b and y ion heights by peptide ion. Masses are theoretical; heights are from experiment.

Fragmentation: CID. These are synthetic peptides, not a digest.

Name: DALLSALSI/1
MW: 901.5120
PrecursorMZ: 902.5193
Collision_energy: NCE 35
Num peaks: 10
300.155 60 b3
332.218 5 y3
413.239 40 b4
490.287 88 y5
500.271 108 b5
571.309 451 b6
603.371 319 y6
684.393 999 b7
716.455 175 y7
771.425 808 b8

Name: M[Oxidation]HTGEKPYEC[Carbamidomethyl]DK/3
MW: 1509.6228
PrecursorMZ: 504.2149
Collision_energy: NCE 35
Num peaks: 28
147.113 41 y1
211.589 2 y3^2+
222.089 32 b4^2+
262.140 55 y2
276.110 18 y4^2+
285.102 338 b2
350.658 20 b6^2+
357.642 21 y5^2+
386.149 90 b3
399.184 10 b7^2+
406.168 768 y6^2+
422.170 46 y3
443.171 26 b4
470.216 187 y7^2+
480.716 47 b8^2+
534.737 23 y8^2+
545.237 43 b9^2+
551.213 115 y4
563.248 419 y9^2+
572.213 238 b5
613.772 999 y10^2+
625.252 50 b10^2+
682.301 277 y11^2+
682.766 277 b11^2+
700.308 189 b6
714.276 96 y5
811.329 315 y6
939.424 19 y7

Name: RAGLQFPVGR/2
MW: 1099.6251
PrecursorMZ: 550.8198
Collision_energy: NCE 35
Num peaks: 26
175.119 186 y1
228.146 25 b2
232.140 59 y2
263.658 14 b5^2+
285.167 31 b3
288.169 7 y5^2+
331.209 22 y3
337.193 36 b6^2+
352.198 4 y6^2+
385.719 45 b7^2+
398.251 81 b4
408.740 7 y7^2+
428.262 386 y4
435.253 9 b8^2+
437.251 6 y8^2+
463.764 7 b9^2+
526.310 437 b5
575.330 258 y5
673.378 999 b6
703.389 117 y6
770.431 21 b7
816.473 48 y7
869.499 440 b8
873.494 382 y8
926.521 467 b9
944.531 648 y9

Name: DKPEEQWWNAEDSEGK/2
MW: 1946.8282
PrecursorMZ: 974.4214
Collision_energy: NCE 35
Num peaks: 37
333.177 13 y3
341.182 8 b3
420.209 146 y4
425.183 19 y8^2+
470.225 30 b4
518.223 41 y9^2+
535.236 108 y5
550.246 11 b8^2+
599.267 58 b5
607.267 8 b9^2+
611.262 19 y10^2+
664.278 95 y6
707.307 6 b11^2+
727.326 64 b6
735.316 128 y7
739.813 9 y12^2+
804.334 18 y13^2+
808.337 14 b13^2+
849.358 221 y8
852.860 999 y14^2+
872.858 12 b14^2+
913.405 131 b7
916.908 593 y15^2+
1035.438 335 y9
1099.484 77 b8
1213.527 52 b9
1221.517 256 y10
1284.564 44 b10
1349.576 121 y11
1413.607 76 b11
1478.618 93 y12
1528.634 111 b12
1607.661 27 y13
1615.666 8 b13
1704.714 142 y14
1744.708 45 b14
1801.730 5 b15

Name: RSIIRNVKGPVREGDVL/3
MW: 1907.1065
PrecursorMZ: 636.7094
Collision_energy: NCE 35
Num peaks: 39
231.170 39 y2
244.140 55 b2
313.708 391 b5^2+
344.685 22 y6^2+
346.197 5 y3
357.224 184 b3
370.730 358 b6^2+
394.219 21 y7^2+
403.219 39 y4
420.264 113 b7^2+
470.309 178 b4
471.256 108 y9^2+
484.312 399 b8^2+
512.822 86 b9^2+
532.261 67 y5
535.304 56 y10^2+
610.883 315 b11^2+
626.410 265 b5
641.859 21 y12^2+
688.362 109 y6
719.910 48 y13^2+
740.453 26 b6
753.455 118 b13^2+
776.452 171 y14^2+
787.431 70 y7
832.994 567 y15^2+
839.479 167 b15^2+
839.521 167 b7
876.510 999 y16^2+
884.484 301 y8
889.013 81 b16^2+
941.505 774 y9
967.616 23 b8
1024.637 6 b9
1069.600 217 y10
1168.668 135 y11
1220.759 3 b11
1282.711 91 y12
1505.902 2 b13

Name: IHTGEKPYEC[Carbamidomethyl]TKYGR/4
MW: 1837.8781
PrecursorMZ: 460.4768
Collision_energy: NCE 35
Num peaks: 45
175.104 6 y4^3+
175.119 6 y1
176.603 1 b3^2+
198.106 11 y3^2+
205.113 10 b4^2+
232.140 18 y2
251.150 296 b2
255.141 1 b7^3+
262.131 8 y6^3+
262.153 8 y4^2+
269.635 3 b5^2+
305.145 3 y7^3+
333.682 9 b6^2+
352.198 25 b3
352.510 25 b9^3+
359.499 8 y8^3+
382.208 16 b7^2+
395.204 100 y3
409.219 8 b4
434.548 25 y10^3+
439.536 7 b11^3+
457.213 3 y7^2+
477.563 7 y11^3+
496.570 114 y12^3+
523.299 26 y4
530.252 999 y13^3+
536.589 29 b13^3+
538.262 89 b5
538.745 89 y8^2+
555.596 19 b14^3+
575.939 205 y14^3+
587.271 568 y9^2+
608.277 5 b10^2+
624.346 13 y5
651.319 24 y10^2+
658.801 11 b11^2+
666.357 37 b6
715.840 5 y11^2+
744.351 16 y12^2+
763.410 1 b7
784.377 9 y6
794.875 3 y13^2+
913.420 5 y7
926.473 3 b8
1076.483 2 y8

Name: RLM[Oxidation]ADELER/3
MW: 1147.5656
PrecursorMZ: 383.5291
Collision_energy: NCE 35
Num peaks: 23
175.119 234 y1
209.118 286 b3^2+
209.126 286 y3^2+
270.192 148 b2
273.648 100 y4^2+
302.150 863 b5^2+
304.162 999 y2
331.161 164 y5^2+
366.671 929 b6^2+
366.680 929 y6^2+
417.228 961 b3
417.246 961 y3
423.213 329 b7^2+
440.197 61 y7^2+
487.734 44 b8^2+
488.265 329 b4
496.740 58 y8^2+
546.288 549 y4
603.292 193 b5
661.315 41 y5
732.334 216 b6
732.352 216 y6
845.419 3 b7

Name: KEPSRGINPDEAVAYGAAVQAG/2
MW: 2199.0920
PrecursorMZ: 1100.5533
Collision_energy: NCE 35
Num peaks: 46
355.198 1 b3
374.203 14 y4
442.230 8 b4
445.241 16 y5
516.278 23 y6
573.299 83 y7
598.331 61 b5
612.304 8 b11^2+
647.823 6 b12^2+
655.352 23 b6
697.357 51 b13^2+
736.362 131 y8
768.436 171 b7
807.400 141 y9
814.407 102 b15^2+
842.918 87 b16^2+
878.437 188 b17^2+
882.479 461 b8
906.468 46 y10
913.955 551 b18^2+
923.458 5 y19^2+
963.489 999 b19^2+
971.984 572 y20^2+
977.505 60 y11
979.532 41 b9
1027.519 835 b20^2+
1036.506 434 y21^2+
1063.037 863 b21^2+
1094.559 107 b10
1106.548 13 y12
1223.601 222 b11
1294.639 161 b12
1318.627 168 y14
1393.707 583 b13
1432.670 23 y15
1464.744 391 b14
1545.754 5 y16
1602.776 10 y17
1627.807 359 b15
1684.829 66 b16
1755.866 98 b17
1758.877 13 y18
1826.903 51 b18
1845.909 5 y19
1925.972 74 b19
1942.962 44 y20

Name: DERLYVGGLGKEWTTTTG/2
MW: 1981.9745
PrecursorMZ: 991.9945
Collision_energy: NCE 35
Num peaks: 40
278.135 1 y3
379.182 7 y4
401.178 56 b3
480.230 27 y5
490.738 14 y9^2+
502.264 14 b9^2+
514.262 51 b4
547.280 8 y10^2+
604.301 16 y12^2+
659.344 53 b12^2+
666.309 55 y6
677.325 206 b5
735.367 12 y14^2+
752.383 79 b13^2+
776.394 502 b6
791.909 31 y15^2+
795.352 58 y7
802.907 111 b14^2+
833.415 158 b7
853.431 124 b15^2+
869.960 244 y16^2+
890.437 137 b8
903.955 198 b16^2+
923.447 117 y8
934.481 999 y17^2+
954.479 322 b17^2+
980.468 84 y9
1003.521 313 b9
1060.542 150 b10
1093.552 48 y10
1150.574 65 y11
1188.637 285 b11
1207.595 161 y12
1306.664 110 y13
1317.680 171 b12
1469.727 31 y14
1503.759 125 b13
1582.811 18 y15
1604.807 24 b14
1705.854 12 b15

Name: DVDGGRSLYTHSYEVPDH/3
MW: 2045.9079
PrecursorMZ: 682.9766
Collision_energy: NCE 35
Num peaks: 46
215.103 20 b2
234.116 1 y4^2+
271.104 47 y2
330.130 30 b3
344.156 12 b7^2+
368.156 405 y3
380.169 28 y6^2+
387.151 10 b4
444.173 6 b5
467.225 139 y4
482.230 19 b9^2+
492.215 89 y8^2+
532.754 28 b10^2+
542.738 51 y9^2+
596.267 101 y5
600.274 51 b6
601.283 206 b11^2+
624.270 75 y10^2+
644.799 989 b12^2+
687.306 10 b7
724.328 32 y12^2+
726.331 78 b13^2+
759.331 243 y6
790.852 981 b14^2+
800.390 96 b8
802.379 30 y13^2+
840.387 999 b15^2+
846.363 444 y7
859.400 135 y15^2+
888.913 62 b16^2+
916.914 273 y16^2+
946.427 953 b17^2+
963.453 190 b9
966.448 41 y17^2+
983.422 71 y8
1064.501 302 b10
1084.469 20 y9
1201.560 45 b11
1247.533 4 y10
1288.592 10 b12
1360.617 1 y11
1447.649 3 y12
1451.655 3 b13
1580.698 3 b14
1660.771 1 y14
1679.766 4 b15

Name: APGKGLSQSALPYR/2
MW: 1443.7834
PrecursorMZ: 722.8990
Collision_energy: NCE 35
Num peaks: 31
226.119 12 b3
306.179 9 b7^2+
338.182 23 y2
354.214 128 b4
370.208 14 b8^2+
411.235 48 b5
435.235 792 y3
449.243 45 b10^2+
461.243 21 y8^2+
524.319 204 b6
546.296 50 y10^2+
548.319 438 y4
554.311 11 b12^2+
610.343 314 y11^2+
611.351 134 b7
619.356 134 y5
638.854 732 y12^2+
687.380 489 y13^2+
706.388 351 y6
739.410 92 b8
826.442 78 b9
834.447 177 y7
897.479 151 b10
921.479 683 y8
1010.563 641 b11
1034.563 200 y9
1091.584 999 y10
1107.616 23 b12
1219.679 43 y11
1270.679 66 b13
1276.701 142 y12

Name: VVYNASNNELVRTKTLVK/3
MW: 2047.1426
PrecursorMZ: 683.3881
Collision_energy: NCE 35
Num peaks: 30
199.144 10 b2
246.181 3 y2
359.265 5 y3
362.207 11 b3
423.282 8 y7^2+
460.313 9 y4
472.816 10 y8^2+
476.250 12 b4
529.358 17 y9^2+
547.287 36 b5
588.408 4 y5
593.880 9 y10^2+
634.320 20 b6
650.901 94 y11^2+
689.456 3 y6
707.922 28 y12^2+
748.362 3 b7
751.438 254 y13^2+
786.957 170 y14^2+
843.979 267 y15^2+
845.450 51 b15^2+
845.557 51 y7
925.510 999 y16^2+
944.625 2 y8
951.526 29 b17^2+
975.044 42 y17^2+
991.448 5 b9
1057.709 1 y9
1104.532 7 b10
1203.600 2 b11

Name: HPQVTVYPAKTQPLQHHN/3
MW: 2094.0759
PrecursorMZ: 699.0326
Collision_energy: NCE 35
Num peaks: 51
235.119 260 b2
268.122 1 y4^2+
270.120 86 y2
282.150 4 b5^2+
331.685 1 b6^2+
363.178 9 b3
373.191 41 y6^2+
407.179 108 y3
413.216 16 b7^2+
437.220 9 y7^2+
462.246 25 b4
487.744 135 y8^2+
497.261 11 b9^2+
535.237 53 y4
551.791 52 y9^2+
561.309 20 b10^2+
563.294 24 b5
587.310 19 y10^2+
611.833 79 b11^2+
635.836 235 y11^2+
648.321 61 y5
662.362 121 b6
675.862 224 b12^2+
717.368 154 y12^2+
724.388 20 b13^2+
745.374 999 y6
766.902 68 y13^2+
817.426 283 y14^2+
825.425 278 b7
844.960 110 b15^2+
866.960 633 y15^2+
873.433 56 y7
913.489 343 b16^2+
922.478 445 b8
930.989 929 y16^2+
974.480 357 y8
979.516 398 y17^2+
982.018 67 b17^2+
993.515 143 b9
1102.575 35 y9
1121.610 62 b10
1173.612 18 y10
1222.658 6 b11
1270.665 60 y11
1350.716 1 b12
1433.728 13 y12
1447.769 1 b13
1532.797 4 y13
1560.853 1 b14
1633.844 3 y14
1688.912 1 b15

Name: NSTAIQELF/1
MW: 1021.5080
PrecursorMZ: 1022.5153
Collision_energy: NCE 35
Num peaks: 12
303.130 3 b3
374.167 29 b4
408.213 18 y3
487.251 78 b5
536.271 234 y4
615.310 128 b6
649.356 95 y5
720.393 31 y6
744.352 466 b7
821.440 287 y7
857.436 999 b8
908.472 20 y8